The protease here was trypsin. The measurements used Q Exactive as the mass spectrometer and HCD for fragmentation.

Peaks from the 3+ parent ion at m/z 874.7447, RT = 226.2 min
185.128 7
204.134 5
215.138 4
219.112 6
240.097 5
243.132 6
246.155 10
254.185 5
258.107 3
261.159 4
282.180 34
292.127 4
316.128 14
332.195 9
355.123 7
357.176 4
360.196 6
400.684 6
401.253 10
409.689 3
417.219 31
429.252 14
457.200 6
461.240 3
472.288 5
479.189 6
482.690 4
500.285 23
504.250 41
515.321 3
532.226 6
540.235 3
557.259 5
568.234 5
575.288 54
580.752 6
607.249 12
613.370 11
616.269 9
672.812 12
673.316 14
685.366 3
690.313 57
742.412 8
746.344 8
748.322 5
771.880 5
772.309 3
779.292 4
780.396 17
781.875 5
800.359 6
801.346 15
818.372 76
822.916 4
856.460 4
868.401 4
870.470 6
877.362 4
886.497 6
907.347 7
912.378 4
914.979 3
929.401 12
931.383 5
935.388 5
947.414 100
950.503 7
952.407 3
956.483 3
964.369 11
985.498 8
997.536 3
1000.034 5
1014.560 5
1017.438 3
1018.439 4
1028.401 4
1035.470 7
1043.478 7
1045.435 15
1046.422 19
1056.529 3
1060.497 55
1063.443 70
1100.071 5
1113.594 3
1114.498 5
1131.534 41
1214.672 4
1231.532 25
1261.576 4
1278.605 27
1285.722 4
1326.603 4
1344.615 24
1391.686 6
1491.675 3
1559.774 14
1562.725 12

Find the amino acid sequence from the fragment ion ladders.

The precursor m/z of 874.7447 at charge 3+ translates to a neutral mass of 2621.212 Da.

Reading the y ions from the C-terminus, with water plus a proton (19.018) as the start:
y2 246.155: +227.137 = a mass that would fit A + R, or L/I + N, or Q + V
y3 360.196: +114.041 = N
y4 417.219: +57.023 = G
y5 504.250: +87.031 = S
y6 575.288: +71.038 = A
y7 690.313: +115.025 = D
y8 818.372: +128.059 = Q
y9 947.414: +129.042 = E
y10 1060.497: +113.083 = L/I
y11 1131.534: +71.037 = A
y12 1278.605: +147.071 = F
y13 1391.686: +113.081 = L/I
y15 1559.774: +168.088 = a mass that would fit A + P
Taking the last y ion from MH+ leaves 1062.45 = a stretch that the mass alone does not identify

Take a proton (1.007) as the start and read the b series from the N-terminus:
b2 316.128: +315.121 = a mass that would fit E + W
b3 479.189: +163.061 = Y
b4 607.249: +128.060 = Q
b6 779.292: +172.043 = a mass that would fit D + G
b7 907.347: +128.055 = Q
b8 964.369: +57.022 = G
b9 1063.443: +99.074 = V
b11 1231.532: +168.089 = a mass that would fit A + P
b12 1344.615: +113.083 = L/I
b13 1491.675: +147.060 = F
b14 1562.725: +71.050 = A

Partial sequence: <gap 315.121>YQ<gap 172.043>QGV<gap 168.089>LFALEQDASGN<gap 227.137>. L is written for L/I.

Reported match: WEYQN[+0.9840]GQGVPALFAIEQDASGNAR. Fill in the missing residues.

315.121 = WE (calculated 315.122)
172.043 = N[+0.9840]G (calculated 172.048)
168.089 = PA (calculated 168.090)
227.137 = AR (calculated 227.138)
The peptide's calculated mass is 2621.215 Da.

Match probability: 95%
Peak annotations:
| m/z | ion |
|---|---|
| 246.155 | y2 |
| 360.196 | y3 |
| 417.219 | y4 |
| 504.250 | y5 |
| 575.288 | y6 |
| 690.313 | y7 |
| 818.372 | y8 |
| 409.689 | y8++ |
| 947.414 | y9 |
| 1060.497 | y10 |
| 1131.534 | y11 |
| 1278.605 | y12 |
| 1391.686 | y13 |
| 1559.774 | y15 |
| 780.396 | y15++ |
| 316.128 | b2 |
| 479.189 | b3 |
| 607.249 | b4 |
| 779.292 | b6 |
| 907.347 | b7 |
| 964.369 | b8 |
| 1063.443 | b9 |
| 1231.532 | b11 |
| 1344.615 | b12 |
| 1491.675 | b13 |
| 1562.725 | b14 |
| 800.359 | y8-H2O |
| 801.346 | y8-NH3 |
| 400.684 | y8-H2O++ |
| 929.401 | y9-H2O |
| 1043.478 | y10-NH3 |
| 1114.498 | y11-NH3 |
| 1261.576 | y12-NH3 |
| 771.880 | y15-NH3++ |
| 1045.435 | b9-H2O |
| 1046.422 | b9-NH3 |
| 1326.603 | b12-H2O |
| 185.128 | int AL |
| 215.138 | int IE-CO |
| 219.112 | int FA |
| 240.097 | int EQ-H2O |
| 243.132 | int IE |
| 258.107 | int EQ |
| 261.159 | int LF |
| 282.180 | int PAL |
| 292.127 | int YQ |
| 332.195 | int ALF |
| 461.240 | int FAIE |
| 500.285 | int PALFA |
| 613.370 | int PALFAI |